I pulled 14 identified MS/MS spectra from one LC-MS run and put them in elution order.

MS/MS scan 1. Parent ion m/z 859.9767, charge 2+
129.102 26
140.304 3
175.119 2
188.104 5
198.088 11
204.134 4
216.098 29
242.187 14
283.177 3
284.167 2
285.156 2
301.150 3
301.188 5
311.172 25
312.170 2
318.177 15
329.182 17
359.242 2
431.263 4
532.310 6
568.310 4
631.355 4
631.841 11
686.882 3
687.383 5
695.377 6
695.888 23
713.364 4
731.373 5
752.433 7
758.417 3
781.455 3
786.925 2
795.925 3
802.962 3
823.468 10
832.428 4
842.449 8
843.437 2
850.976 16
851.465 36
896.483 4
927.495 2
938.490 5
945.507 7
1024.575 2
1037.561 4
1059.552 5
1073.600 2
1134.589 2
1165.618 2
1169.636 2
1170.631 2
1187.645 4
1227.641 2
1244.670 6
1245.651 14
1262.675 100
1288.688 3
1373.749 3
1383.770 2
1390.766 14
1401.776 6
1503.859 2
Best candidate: NTIKPQVDKYTINGK
How sure: 0.99
Intensity explained: 89%
Backbone bonds with an ion: 14 of 14
Protein's organism: Cellulophaga lytica
What each peak is: 204.13 is y2 | 318.18 is y3 | 431.26 is y4 | 532.31 is y5 | 695.38 is y6 | 823.47 is y7 | 938.49 is y8 | 1037.56 is y9 | 1165.62 is y10 | 1262.68 is y11 | 631.84 is y11^2 | 1390.77 is y12 | 695.89 is y12^2 | 1503.86 is y13 | 752.43 is y13^2 | 802.96 is y14^2 | 216.10 is b2 | 329.18 is b3 | 781.46 is b7 | 896.48 is b8 | 1024.58 is b9 | 1187.65 is b10 | 1288.69 is b11 | 1401.78 is b12 | 758.42 is b13^2 | 786.93 is b14^2 | 129.10 is y1-H2O | 301.15 is y3-NH3 | 1244.67 is y11-H2O | 1245.65 is y11-NH3 | 1373.75 is y12-NH3 | 686.88 is y12-H2O^2 | 687.38 is y12-NH3^2 | 198.09 is b2-H2O | 311.17 is b3-H2O | 1169.64 is b10-H2O | 1170.63 is b10-NH3 | 1383.77 is b12-H2O | 188.10 is a2 | 301.19 is a3 | 850.98 is prec-H2O^2 | 851.47 is prec-NH3^2 | 242.19 is IK internal | 285.16 is ING internal | 568.31 is PQVDK internal | 731.37 is PQVDKY internal

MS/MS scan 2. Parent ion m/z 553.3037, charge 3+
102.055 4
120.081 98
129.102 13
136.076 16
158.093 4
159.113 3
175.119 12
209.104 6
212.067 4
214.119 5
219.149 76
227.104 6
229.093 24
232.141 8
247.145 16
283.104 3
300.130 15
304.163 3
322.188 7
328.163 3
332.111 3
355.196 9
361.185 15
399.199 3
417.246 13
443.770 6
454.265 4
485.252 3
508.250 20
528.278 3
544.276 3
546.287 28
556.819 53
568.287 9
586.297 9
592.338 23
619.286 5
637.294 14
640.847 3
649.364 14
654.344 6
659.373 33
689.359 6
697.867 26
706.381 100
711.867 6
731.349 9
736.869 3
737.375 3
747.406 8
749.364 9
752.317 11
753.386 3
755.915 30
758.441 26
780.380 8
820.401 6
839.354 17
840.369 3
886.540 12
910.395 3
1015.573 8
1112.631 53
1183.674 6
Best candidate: FVNNAPEKVIEIER
How sure: 0.99
Intensity explained: 77%
Backbone bonds with an ion: 12 of 13
Protein's organism: Cellulophaga lytica
What each peak is: 175.12 is y1 | 304.16 is y2 | 417.25 is y3 | 546.29 is y4 | 659.37 is y5 | 758.44 is y6 | 886.54 is y7 | 443.77 is y7^2 | 1015.57 is y8 | 1183.67 is y10 | 592.34 is y10^2 | 649.36 is y11^2 | 706.38 is y12^2 | 755.92 is y13^2 | 247.15 is b2 | 361.19 is b3 | 1112.63 is b10 | 556.82 is b10^2 | 158.09 is y1-NH3 | 528.28 is y4-H2O | 640.85 is y11-NH3^2 | 697.87 is y12-NH3^2 | 747.41 is y13-NH3^2 | 219.15 is a2 | 214.12 is VN internal | 227.10 is PE internal | 229.09 is NN internal | 300.13 is NNA internal | 328.16 is VNN internal | 355.20 is PEK internal | 399.20 is VNNA internal | 454.27 is PEKV internal | 102.06 is immonium E | 120.08 is immonium F

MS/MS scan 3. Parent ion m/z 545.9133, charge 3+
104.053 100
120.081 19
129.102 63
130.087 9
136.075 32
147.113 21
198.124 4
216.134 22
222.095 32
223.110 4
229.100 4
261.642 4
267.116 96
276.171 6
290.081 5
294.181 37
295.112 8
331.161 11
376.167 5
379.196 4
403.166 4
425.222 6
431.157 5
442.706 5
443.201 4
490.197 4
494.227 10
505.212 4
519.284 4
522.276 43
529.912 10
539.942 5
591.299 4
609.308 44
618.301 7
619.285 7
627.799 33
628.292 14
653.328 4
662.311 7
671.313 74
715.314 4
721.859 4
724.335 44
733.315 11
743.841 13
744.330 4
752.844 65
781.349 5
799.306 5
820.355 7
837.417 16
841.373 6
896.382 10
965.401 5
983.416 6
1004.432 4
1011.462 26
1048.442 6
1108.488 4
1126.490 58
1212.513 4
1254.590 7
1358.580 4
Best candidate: MYSKDC[+71.0371]LDSPMFK
How sure: 0.90
Protein's organism: Cellulophaga lytica
What each peak is: 147.11 is y1 | 294.18 is y2 | 425.22 is y3 | 522.28 is y4 | 261.64 is y4^2 | 609.31 is y5 | 724.34 is y6 | 837.42 is y7 | 1011.46 is y8 | 1126.49 is y9 | 1254.59 is y10 | 627.80 is y10^2 | 671.31 is y11^2 | 752.84 is y12^2 | 295.11 is b2 | 799.31 is b6 | 129.10 is y1-H2O | 130.09 is y1-NH3 | 276.17 is y2-H2O | 591.30 is y5-H2O | 1108.49 is y9-H2O | 619.29 is y10-NH3^2 | 662.31 is y11-H2O^2 | 743.84 is y12-H2O^2 | 744.33 is y12-NH3^2 | 505.21 is b8-H2O^2 | 267.12 is a2 | 198.12 is SK-H2O internal | 216.13 is SK internal | 229.10 is PM internal | 290.08 is DC[+71.0371] internal | 331.16 is SKD internal | 376.17 is PMF internal | 379.20 is YSK internal | 403.17 is DC[+71.0371]L internal | 431.16 is DSPM internal | 490.20 is C[+71.0371]LDS internal | 494.23 is YSKD internal | 104.05 is immonium M | 120.08 is immonium F | 136.08 is immonium Y

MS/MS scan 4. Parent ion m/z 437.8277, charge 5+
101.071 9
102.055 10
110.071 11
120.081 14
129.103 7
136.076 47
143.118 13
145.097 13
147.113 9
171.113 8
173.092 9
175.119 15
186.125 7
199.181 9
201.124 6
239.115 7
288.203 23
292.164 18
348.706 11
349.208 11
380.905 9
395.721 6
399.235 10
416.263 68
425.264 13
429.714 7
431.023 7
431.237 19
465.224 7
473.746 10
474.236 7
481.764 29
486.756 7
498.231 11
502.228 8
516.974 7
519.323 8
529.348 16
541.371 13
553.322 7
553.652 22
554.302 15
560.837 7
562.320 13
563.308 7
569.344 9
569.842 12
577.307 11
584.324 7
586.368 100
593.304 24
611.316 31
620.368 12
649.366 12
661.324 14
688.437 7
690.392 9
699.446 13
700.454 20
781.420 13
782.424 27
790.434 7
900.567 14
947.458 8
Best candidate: QFKDLEGEIYTAEVHHIR
How sure: 0.90
Intensity explained: 29%
Backbone bonds with an ion: 8 of 17
Protein's organism: Cellulophaga lytica
What each peak is: 175.12 is y1 | 288.20 is y2 | 425.26 is y3 | 562.32 is y4 | 790.43 is y6 | 395.72 is y6^2 | 431.24 is y7^2 | 481.76 is y8^2 | 947.46 is b8 | 474.24 is b8^2 | 611.32 is y10-NH3^2 | 502.23 is b4-NH3 | 465.22 is b8-H2O^2 | 101.07 is a1 | 102.06 is immonium E | 110.07 is immonium H | 120.08 is immonium F | 136.08 is immonium Y

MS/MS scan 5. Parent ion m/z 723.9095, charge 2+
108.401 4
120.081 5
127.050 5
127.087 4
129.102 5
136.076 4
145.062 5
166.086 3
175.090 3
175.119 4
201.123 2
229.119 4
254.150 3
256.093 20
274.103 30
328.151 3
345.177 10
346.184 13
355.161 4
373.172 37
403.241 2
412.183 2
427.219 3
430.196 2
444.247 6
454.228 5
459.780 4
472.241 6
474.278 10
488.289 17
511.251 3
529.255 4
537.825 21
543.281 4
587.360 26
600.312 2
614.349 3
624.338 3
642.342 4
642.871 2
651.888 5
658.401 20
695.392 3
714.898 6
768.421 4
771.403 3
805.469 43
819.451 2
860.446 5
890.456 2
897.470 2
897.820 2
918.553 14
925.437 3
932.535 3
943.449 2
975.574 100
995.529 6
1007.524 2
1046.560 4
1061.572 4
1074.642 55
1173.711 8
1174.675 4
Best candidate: GSEVVGLFALKGNR
How sure: 0.99
Intensity explained: 84%
Backbone bonds with an ion: 12 of 13
Protein's organism: Cellulophaga lytica
What each peak is: 175.12 is y1 | 346.18 is y3 | 474.28 is y4 | 587.36 is y5 | 658.40 is y6 | 805.47 is y7 | 403.24 is y7^2 | 918.55 is y8 | 459.78 is y8^2 | 975.57 is y9 | 488.29 is y9^2 | 1074.64 is y10 | 537.83 is y10^2 | 1173.71 is y11 | 695.39 is y13^2 | 145.06 is b2 | 274.10 is b3 | 373.17 is b4 | 472.24 is b5 | 642.34 is b7 | 860.45 is b9 | 642.87 is y12-H2O^2 | 127.05 is b2-H2O | 256.09 is b3-H2O | 355.16 is b4-H2O | 454.23 is b5-H2O | 511.25 is b6-H2O | 624.34 is b7-H2O | 771.40 is b8-H2O | 345.18 is a4 | 444.25 is a5 | 614.35 is a7 | 714.90 is prec-H2O^2 | 201.12 is EV-CO internal | 229.12 is EV internal | 120.08 is immonium F

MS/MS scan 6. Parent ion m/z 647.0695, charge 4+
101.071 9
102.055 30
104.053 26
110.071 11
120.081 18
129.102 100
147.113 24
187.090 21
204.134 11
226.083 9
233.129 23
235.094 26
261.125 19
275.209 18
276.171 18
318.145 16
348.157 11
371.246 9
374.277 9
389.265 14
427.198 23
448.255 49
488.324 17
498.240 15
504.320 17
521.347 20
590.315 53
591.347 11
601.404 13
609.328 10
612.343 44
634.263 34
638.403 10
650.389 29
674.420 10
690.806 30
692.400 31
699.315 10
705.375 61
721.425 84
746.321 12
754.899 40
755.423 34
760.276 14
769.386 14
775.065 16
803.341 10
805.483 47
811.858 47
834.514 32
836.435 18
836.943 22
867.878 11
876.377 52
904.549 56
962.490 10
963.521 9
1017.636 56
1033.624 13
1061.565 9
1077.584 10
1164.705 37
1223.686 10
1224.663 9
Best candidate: MMSGHTDLHEQLQNELAEFVKK
How sure: 0.99
Intensity explained: 44%
Backbone bonds with an ion: 12 of 21
Protein's organism: Cellulophaga lytica
What each peak is: 147.11 is y1 | 275.21 is y2 | 374.28 is y3 | 521.35 is y4 | 650.39 is y5 | 721.43 is y6 | 834.51 is y7 | 609.33 is y15^3 | 775.07 is y20^3 | 760.28 is b7 | 634.26 is b11^2 | 690.81 is b12^2 | 811.86 is b14^2 | 876.38 is b15^2 | 129.10 is y1-H2O | 504.32 is y4-NH3 | 962.49 is y16-NH3^2 | 746.32 is b13-NH3^2 | 803.34 is b14-NH3^2 | 235.09 is a2 | 348.16 is AEF internal | 101.07 is immonium Q | 102.06 is immonium E | 104.05 is immonium M | 110.07 is immonium H | 120.08 is immonium F

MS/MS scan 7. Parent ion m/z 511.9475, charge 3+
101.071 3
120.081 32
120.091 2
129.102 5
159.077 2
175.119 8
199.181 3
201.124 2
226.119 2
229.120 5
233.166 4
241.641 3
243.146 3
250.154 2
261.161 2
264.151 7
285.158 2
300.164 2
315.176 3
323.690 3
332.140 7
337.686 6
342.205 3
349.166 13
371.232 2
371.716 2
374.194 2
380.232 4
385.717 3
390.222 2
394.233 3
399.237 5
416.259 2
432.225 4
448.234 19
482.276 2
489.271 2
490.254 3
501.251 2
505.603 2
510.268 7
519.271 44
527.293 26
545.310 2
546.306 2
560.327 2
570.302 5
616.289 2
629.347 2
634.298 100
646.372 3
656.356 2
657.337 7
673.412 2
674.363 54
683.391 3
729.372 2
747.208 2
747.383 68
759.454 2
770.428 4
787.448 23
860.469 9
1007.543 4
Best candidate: NKGVQFLLDAVC[+71.0371]R
How sure: 0.90
Protein's organism: Cellulophaga lytica
What each peak is: 175.12 is y1 | 349.17 is y2 | 448.23 is y3 | 519.27 is y4 | 634.30 is y5 | 747.38 is y6 | 374.19 is y6^2 | 860.47 is y7 | 1007.54 is y8 | 243.15 is b2 | 300.16 is b3 | 399.24 is b4 | 527.29 is b5 | 264.15 is b5^2 | 674.36 is b6 | 337.69 is b6^2 | 787.45 is b7 | 332.14 is y2-NH3 | 616.29 is y5-H2O | 729.37 is y6-H2O | 226.12 is b2-NH3 | 510.27 is b5-NH3 | 656.36 is b6-H2O | 657.34 is b6-NH3 | 770.43 is b7-NH3 | 385.72 is b7-NH3^2 | 646.37 is a6 | 759.45 is a7 | 201.12 is LD-CO internal | 229.12 is LD internal | 233.17 is FL-CO internal | 261.16 is FL internal | 285.16 is GVQ internal | 342.21 is LLD internal | 432.23 is GVQF internal | 489.27 is FLLD internal | 101.07 is immonium Q | 120.08 is immonium F

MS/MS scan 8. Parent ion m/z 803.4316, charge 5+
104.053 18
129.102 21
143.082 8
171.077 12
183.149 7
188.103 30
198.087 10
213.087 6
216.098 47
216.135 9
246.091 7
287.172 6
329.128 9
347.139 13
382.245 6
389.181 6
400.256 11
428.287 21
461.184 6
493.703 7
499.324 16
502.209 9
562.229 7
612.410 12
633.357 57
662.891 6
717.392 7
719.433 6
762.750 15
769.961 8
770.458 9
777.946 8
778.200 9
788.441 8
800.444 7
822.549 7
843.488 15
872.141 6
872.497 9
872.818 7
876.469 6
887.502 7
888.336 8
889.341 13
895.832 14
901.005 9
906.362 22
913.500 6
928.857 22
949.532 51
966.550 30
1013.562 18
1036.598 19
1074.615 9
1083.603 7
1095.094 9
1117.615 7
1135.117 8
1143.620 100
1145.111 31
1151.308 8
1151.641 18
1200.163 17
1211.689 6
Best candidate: NTMNTTENPLLVASKLPYGAPDFTLIKNEHFKPALK
How sure: 0.99
Intensity explained: 79%
Backbone bonds with an ion: 23 of 35
Protein's organism: Cellulophaga lytica
What each peak is: 428.29 is y4 | 1083.60 is y9 | 1211.69 is y10 | 662.89 is y11^2 | 719.43 is y12^2 | 769.96 is y13^2 | 843.49 is y14^2 | 901.01 is y15^2 | 949.53 is y16^2 | 633.36 is y16^3 | 1013.56 is y18^2 | 1095.09 is y19^2 | 1143.62 is y20^2 | 762.75 is y20^3 | 1200.16 is y21^2 | 800.44 is y21^3 | 895.83 is y24^3 | 928.86 is y25^3 | 966.55 is y26^3 | 1036.60 is y28^3 | 1074.62 is y29^3 | 1117.62 is y30^3 | 1151.31 is y31^3 | 216.10 is b2 | 347.14 is b3 | 461.18 is b4 | 562.23 is b5 | 906.36 is b8 | 129.10 is y1-H2O | 1135.12 is y20-NH3^2 | 198.09 is b2-H2O | 329.13 is b3-H2O | 889.34 is b8-NH3 | 188.10 is a2 | 213.09 is PD internal | 216.14 is SK internal | 246.09 is MN internal | 287.17 is ASK internal | 389.18 is PYGA internal | 400.26 is ASKL internal | 104.05 is immonium M | 770.46 is y13^2 isotope | 1151.64 is y31^3 isotope

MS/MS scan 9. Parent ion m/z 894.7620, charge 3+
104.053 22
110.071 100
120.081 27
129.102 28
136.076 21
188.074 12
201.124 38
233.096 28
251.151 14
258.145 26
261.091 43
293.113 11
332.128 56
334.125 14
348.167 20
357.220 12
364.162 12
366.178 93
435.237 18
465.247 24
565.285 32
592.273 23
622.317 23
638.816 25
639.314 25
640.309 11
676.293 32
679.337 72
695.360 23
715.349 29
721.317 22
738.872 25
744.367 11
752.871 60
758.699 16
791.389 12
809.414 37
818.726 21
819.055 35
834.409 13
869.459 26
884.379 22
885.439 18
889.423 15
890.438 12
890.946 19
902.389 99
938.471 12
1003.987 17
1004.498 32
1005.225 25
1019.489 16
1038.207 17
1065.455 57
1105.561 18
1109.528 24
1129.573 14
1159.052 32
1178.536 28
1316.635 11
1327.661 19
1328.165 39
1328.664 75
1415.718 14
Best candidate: DIHVTRFPYNNFLYPEHLDEY
How sure: 0.99
Intensity explained: 57%
Backbone bonds with an ion: 11 of 20
Protein's organism: Cellulophaga lytica
What each peak is: 676.29 is y5 | 902.39 is y7 | 1065.46 is y8 | 1178.54 is y9 | 1109.53 is y17^2 | 1159.05 is y18^2 | 818.73 is y19^3 | 366.18 is b3 | 465.25 is b4 | 869.46 is b7 | 435.24 is b7^2 | 1129.57 is b9 | 622.32 is b10^2 | 679.34 is b11^2 | 752.87 is b12^2 | 809.41 is b13^2 | 890.95 is b14^2 | 1003.99 is b16^2 | 293.11 is y2-H2O | 884.38 is y7-H2O | 348.17 is b3-H2O | 201.12 is a2 | 251.15 is IH internal | 364.16 is PEH internal | 592.27 is PEHLD internal | 721.32 is PEHLDE internal | 110.07 is immonium H | 120.08 is immonium F | 136.08 is immonium Y | 819.06 is y19^3 isotope

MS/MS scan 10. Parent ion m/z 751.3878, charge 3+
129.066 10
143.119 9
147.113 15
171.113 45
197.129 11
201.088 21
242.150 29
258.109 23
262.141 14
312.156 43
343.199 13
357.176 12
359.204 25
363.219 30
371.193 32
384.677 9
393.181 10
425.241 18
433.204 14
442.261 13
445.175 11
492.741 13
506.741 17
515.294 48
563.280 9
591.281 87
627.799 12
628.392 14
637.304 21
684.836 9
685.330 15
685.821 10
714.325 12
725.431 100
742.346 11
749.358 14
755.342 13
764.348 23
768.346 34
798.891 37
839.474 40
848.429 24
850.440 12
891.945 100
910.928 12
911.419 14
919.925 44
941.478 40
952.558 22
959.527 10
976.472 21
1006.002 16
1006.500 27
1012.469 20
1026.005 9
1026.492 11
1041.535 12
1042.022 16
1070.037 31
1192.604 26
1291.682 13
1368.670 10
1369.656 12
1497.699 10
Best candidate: LGAEVSVVEYMDRIVPTMDK
How sure: 0.90
Intensity explained: 43%
Backbone bonds with an ion: 14 of 19
Protein's organism: Cellulophaga lytica
What each peak is: 147.11 is y1 | 262.14 is y2 | 393.18 is y3 | 591.28 is y5 | 959.53 is y8 | 1368.67 is y11 | 684.84 is y11^2 | 1497.70 is y12 | 749.36 is y12^2 | 798.89 is y13^2 | 848.43 is y14^2 | 891.95 is y15^2 | 941.48 is y16^2 | 1006.00 is y17^2 | 1070.04 is y19^2 | 171.11 is b2 | 242.15 is b3 | 371.19 is b4 | 143.12 is a2 | 343.20 is a4 | 258.11 is GAE internal | 357.18 is GAEV internal | 445.18 is PTMD internal | 1006.50 is y17^2 isotope

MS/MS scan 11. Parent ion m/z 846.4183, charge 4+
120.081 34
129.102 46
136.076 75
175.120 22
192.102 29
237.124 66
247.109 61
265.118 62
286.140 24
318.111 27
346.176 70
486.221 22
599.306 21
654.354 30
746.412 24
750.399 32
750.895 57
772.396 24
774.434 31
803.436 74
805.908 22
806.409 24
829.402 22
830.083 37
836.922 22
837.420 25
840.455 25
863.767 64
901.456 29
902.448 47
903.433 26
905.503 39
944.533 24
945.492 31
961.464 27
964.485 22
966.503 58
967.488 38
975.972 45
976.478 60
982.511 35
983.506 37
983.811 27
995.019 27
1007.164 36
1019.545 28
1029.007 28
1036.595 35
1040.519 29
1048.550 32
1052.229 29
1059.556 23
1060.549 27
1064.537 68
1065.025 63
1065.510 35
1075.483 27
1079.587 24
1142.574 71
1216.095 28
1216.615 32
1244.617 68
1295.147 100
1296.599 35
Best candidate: YTVADMITGFGVAEAAKHYYDIYGGTVEGKR
How sure: 0.99
Intensity explained: 48%
Backbone bonds with an ion: 16 of 30
Protein's organism: Cellulophaga lytica
What each peak is: 175.12 is y1 | 746.41 is y7 | 803.44 is y8 | 966.50 is y9 | 1079.59 is y10 | 829.40 is y14^2 | 964.49 is y17^2 | 1029.01 is y18^2 | 1064.54 is y19^2 | 1142.57 is y21^2 | 1216.10 is y22^2 | 1244.62 is y23^2 | 830.08 is y23^3 | 1295.15 is y24^2 | 863.77 is y24^3 | 901.46 is y25^3 | 1007.16 is y28^3 | 265.12 is b2 | 247.11 is b2-H2O | 346.18 is b3-H2O | 237.12 is a2 | 286.14 is VAD internal | 318.11 is ADM internal | 120.08 is immonium F | 136.08 is immonium Y

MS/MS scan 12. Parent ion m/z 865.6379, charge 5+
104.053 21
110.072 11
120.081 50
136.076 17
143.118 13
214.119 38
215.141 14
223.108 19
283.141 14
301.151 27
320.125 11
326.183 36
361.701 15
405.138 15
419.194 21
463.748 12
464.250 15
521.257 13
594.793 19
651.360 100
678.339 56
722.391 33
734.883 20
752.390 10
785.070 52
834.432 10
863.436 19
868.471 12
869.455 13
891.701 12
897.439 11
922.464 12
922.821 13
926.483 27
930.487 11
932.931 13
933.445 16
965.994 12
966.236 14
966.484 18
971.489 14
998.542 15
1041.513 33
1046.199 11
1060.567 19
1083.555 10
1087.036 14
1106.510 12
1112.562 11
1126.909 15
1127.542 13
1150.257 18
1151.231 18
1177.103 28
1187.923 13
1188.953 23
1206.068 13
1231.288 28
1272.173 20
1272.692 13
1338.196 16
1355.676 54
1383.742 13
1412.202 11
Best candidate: VNSYGLEIAELSTHLQGQLVAVHPAYDVMFDGFAPEHLR
How sure: 0.90
Intensity explained: 45%
Backbone bonds with an ion: 13 of 38
Protein's organism: Cellulophaga lytica
What each peak is: 651.36 is y5 | 326.18 is y5^2 | 722.39 is y6 | 361.70 is y6^2 | 869.46 is y7 | 926.48 is y8 | 463.75 is y8^2 | 1041.51 is y9 | 521.26 is y9^2 | 594.79 is y10^2 | 932.93 is y16^2 | 1083.56 is y29^3 | 1150.26 is y31^3 | 1187.92 is y32^3 | 214.12 is b2 | 301.15 is b3 | 1112.56 is b21^2 | 1046.20 is b29^3 | 1127.54 is y20-NH3^2 | 283.14 is b3-H2O | 320.13 is FDG internal | 104.05 is immonium M | 110.07 is immonium H | 120.08 is immonium F | 136.08 is immonium Y

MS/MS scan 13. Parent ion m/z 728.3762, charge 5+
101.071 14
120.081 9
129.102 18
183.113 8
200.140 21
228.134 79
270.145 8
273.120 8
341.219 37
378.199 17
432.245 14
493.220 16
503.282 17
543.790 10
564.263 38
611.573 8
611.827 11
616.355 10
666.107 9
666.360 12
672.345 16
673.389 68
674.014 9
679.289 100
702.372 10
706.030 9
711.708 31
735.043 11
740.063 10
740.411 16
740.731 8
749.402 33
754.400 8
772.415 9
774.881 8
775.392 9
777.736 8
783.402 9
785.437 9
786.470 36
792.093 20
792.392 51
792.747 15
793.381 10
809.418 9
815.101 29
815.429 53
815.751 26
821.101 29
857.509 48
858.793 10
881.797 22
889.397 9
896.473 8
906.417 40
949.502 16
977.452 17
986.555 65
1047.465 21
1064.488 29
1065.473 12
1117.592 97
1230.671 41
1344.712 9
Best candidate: KAQDAITAMRPYSDKLTELLQSLSANLDADSGSK
How sure: 0.90
Intensity explained: 36%
Backbone bonds with an ion: 16 of 33
Protein's organism: Cellulophaga lytica
What each peak is: 378.20 is y4 | 493.22 is y5 | 564.26 is y6 | 679.29 is y7 | 906.42 is y9 | 977.45 is y10 | 1064.49 is y11 | 200.14 is b2 | 543.79 is b10^2 | 774.88 is b14^2 | 674.01 is b18^3 | 711.71 is b19^3 | 749.40 is b20^3 | 792.09 is b21^3 | 821.10 is b22^3 | 858.79 is b23^3 | 949.50 is b26^3 | 129.10 is y1-H2O | 889.40 is y9-NH3 | 1047.47 is y11-NH3 | 183.11 is b2-NH3 | 273.12 is SAN internal | 101.07 is immonium Q

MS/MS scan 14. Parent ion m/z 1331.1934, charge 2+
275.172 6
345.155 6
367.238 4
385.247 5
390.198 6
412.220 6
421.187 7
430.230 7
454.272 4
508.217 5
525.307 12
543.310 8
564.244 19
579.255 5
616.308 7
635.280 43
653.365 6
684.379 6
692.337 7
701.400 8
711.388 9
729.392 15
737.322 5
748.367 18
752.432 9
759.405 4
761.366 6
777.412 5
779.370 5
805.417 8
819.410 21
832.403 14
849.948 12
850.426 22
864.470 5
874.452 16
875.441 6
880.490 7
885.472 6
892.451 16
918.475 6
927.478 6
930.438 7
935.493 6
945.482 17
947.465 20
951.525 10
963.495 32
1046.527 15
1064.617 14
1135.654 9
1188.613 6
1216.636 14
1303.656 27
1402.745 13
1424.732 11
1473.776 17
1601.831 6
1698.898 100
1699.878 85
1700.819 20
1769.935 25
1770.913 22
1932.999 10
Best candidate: LLGTSAWYAPGAAVSGLVQAIAC[+71.0371]DQK
How sure: 0.90
Protein's organism: Cellulophaga lytica
What each peak is: 275.17 is y2 | 390.20 is y3 | 564.24 is y4 | 635.28 is y5 | 748.37 is y6 | 819.41 is y7 | 947.47 is y8 | 1046.53 is y9 | 1216.64 is y11 | 1303.66 is y12 | 1402.75 is y13 | 1473.78 is y14 | 1601.83 is y16 | 1698.90 is y17 | 849.95 is y17^2 | 1769.94 is y18 | 885.47 is y18^2 | 1933.00 is y19 | 385.25 is b4 | 543.31 is b6 | 729.39 is b7 | 892.45 is b8 | 963.50 is b9 | 1188.61 is b12 | 930.44 is y8-NH3 | 367.24 is b4-H2O | 454.27 is b5-H2O | 525.31 is b6-H2O | 711.39 is b7-H2O | 874.45 is b8-H2O | 945.48 is b9-H2O | 701.40 is a7 | 345.16 is SAW internal | 421.19 is AWY internal | 508.22 is SAWY internal

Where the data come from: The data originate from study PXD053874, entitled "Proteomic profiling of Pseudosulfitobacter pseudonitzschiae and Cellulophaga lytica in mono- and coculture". Species listed for the study: Cellulophaga lytica and Pseudosulfitobacter pseudonitzschiae. Conditions of this sample: material: cells from agar colonies; medium: RMAR agar (1.2% agar). Digestion: trypsin. Instrument = Orbitrap Exploris 480; fragmentation = HCD.